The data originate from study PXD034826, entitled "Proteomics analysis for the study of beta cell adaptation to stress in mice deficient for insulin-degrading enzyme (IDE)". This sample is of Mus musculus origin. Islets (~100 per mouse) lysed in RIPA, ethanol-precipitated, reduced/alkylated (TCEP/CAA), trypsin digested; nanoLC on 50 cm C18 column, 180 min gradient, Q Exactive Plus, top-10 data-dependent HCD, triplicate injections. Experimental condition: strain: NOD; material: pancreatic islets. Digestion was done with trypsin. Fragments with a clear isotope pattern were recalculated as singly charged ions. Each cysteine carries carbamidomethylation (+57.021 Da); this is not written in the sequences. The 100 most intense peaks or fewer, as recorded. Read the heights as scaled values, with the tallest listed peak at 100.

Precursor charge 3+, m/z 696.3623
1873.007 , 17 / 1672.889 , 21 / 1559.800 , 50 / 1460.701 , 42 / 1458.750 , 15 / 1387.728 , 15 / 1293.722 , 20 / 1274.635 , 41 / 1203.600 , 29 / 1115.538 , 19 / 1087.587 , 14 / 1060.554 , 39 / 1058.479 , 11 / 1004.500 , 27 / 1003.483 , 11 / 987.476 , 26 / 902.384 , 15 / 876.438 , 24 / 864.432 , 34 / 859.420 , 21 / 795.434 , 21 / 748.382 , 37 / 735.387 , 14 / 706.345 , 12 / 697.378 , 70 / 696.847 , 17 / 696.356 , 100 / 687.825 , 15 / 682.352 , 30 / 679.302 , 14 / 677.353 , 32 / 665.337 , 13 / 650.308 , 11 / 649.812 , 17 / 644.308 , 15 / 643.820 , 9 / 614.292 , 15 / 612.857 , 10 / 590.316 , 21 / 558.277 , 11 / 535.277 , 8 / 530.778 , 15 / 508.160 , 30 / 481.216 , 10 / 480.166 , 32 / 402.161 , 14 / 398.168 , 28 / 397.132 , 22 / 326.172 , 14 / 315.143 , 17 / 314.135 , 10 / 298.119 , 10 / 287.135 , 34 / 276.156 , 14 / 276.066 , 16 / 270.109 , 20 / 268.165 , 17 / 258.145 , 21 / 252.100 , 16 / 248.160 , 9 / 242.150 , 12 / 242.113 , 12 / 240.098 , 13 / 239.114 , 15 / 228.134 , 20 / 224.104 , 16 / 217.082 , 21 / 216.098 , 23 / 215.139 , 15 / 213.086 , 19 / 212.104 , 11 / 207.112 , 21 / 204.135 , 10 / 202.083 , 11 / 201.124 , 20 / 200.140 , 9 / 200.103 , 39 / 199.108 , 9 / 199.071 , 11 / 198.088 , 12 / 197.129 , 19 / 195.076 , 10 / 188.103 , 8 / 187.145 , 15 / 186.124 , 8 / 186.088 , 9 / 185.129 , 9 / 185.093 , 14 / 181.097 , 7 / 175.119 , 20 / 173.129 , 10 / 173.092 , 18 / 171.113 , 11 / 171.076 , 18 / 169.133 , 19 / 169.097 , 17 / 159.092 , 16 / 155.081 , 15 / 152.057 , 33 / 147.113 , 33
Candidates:
- QSAQLTALAAQQQASGKEEK - high
Formula: C86H147N27O33
Calculated monoisotopic mass: 2086.0655 Da
Bonds covered: 15 of 19
Taxon: Mus musculus
Order not fixed by the main ion series: Q1-S2, A10-Q11, G16-E18
Fragment matches: y1 +K (147.11), y2 +E (276.16), y5 +GKE (590.32), y6 +S (677.35), y7 +A (748.38), y8 +Q (876.44), y9 +Q (1004.50), y11 +AQ (1203.60), y12 +A (1274.64), y13 +L (1387.73), y14 +A (1458.75), y15 +T (1559.80), y16 +L (1672.89), b2 +QS (216.10), b3 +A (287.14), y2-H2O (258.15), y8-NH3 (859.42), y9-NH3 (987.48), y10-NH3 (1115.54), y10-NH3++ (558.28), b2-H2O (198.09), b2-NH3 (199.07), b3-NH3 (270.11), b4-NH3 (398.17), b7-H2O (682.35), b8-H2O (795.43), a2 (188.10)